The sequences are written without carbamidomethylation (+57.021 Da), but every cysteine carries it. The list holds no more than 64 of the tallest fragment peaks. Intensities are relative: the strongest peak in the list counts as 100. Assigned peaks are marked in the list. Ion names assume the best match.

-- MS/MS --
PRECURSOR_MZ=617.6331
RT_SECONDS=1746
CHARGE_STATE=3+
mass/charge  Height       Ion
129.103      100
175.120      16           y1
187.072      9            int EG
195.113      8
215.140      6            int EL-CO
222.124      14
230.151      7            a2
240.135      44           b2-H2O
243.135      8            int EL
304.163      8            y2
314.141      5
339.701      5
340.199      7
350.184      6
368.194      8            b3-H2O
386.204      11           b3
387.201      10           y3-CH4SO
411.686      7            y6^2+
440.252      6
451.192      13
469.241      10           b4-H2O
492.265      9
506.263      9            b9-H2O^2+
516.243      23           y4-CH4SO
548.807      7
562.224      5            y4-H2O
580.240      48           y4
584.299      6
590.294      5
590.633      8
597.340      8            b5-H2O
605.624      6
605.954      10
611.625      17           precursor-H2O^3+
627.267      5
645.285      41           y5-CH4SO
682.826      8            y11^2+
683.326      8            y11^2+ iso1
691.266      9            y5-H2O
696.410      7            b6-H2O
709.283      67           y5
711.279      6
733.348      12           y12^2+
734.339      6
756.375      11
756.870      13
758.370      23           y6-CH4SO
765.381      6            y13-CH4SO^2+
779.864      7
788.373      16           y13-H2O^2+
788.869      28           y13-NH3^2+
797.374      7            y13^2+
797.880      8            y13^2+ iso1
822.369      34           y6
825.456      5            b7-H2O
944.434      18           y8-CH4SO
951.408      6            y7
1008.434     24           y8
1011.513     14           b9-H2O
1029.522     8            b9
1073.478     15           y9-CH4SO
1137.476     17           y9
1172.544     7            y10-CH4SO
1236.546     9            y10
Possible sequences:
1) EKQTKVEGELEEM(+15.99)ER [99%]
Mods: oxidation on M13; Elemental formula: C75H127N21O31S; Calculated monoisotopic mass: 1849.8728 Da; Explained intensity: 71%; Bond coverage: 12 of 14; Order taken from the database: E1-K2, E12-M13

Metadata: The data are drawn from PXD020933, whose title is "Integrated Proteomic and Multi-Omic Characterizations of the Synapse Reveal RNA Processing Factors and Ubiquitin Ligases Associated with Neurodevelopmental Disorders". Species in the dataset: Homo sapiens and Mus musculus. PSD fractionation (sucrose/Triton/deoxycholate) or antibody immunoprecipitation from cortex lysate; SDS-PAGE, gel slices trypsin-digested, peptides extracted, stage-tip desalting; nanoLC (EASY-nLC1200) on Q Exactive Plus Orbitrap. Recorded for this sample: material: cortex; genotype: wild type; treatment: immunoprecipitation with anti-CUL3; time: adult; extract: immunoprecipitate. Protease used: trypsin. The spectra were recorded with HCD fragmentation.